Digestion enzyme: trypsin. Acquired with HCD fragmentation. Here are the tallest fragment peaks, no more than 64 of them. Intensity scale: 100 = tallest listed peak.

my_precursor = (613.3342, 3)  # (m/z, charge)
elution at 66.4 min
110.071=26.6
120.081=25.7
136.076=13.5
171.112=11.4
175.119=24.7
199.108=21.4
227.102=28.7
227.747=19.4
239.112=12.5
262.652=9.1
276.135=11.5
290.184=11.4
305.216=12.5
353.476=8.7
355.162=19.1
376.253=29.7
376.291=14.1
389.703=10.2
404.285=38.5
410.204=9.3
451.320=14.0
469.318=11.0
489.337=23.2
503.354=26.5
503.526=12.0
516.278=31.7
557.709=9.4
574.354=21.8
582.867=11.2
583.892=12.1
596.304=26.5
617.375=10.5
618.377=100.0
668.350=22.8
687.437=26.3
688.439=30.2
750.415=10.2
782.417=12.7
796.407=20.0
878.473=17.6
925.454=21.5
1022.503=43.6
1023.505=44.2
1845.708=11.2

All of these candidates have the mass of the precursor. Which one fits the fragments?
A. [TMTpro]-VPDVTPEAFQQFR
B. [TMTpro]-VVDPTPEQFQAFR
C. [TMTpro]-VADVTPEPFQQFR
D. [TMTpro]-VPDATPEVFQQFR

B: [TMTpro]-VVDPTPEQFQAFR. Matching the b and y ions to the spectrum gives 5 for A, 8 for B, 2 for C and 2 for D.

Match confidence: 0.90
Peak labels:
120.081  imm(F)
175.119  y1
305.216  intact tag
355.162  internal PEQ
376.291  a1
404.285  b1
503.354  b2
618.377  b3
668.350  y5
796.407  y6
925.454  y7
1022.503  y8
1023.505  y8 isotope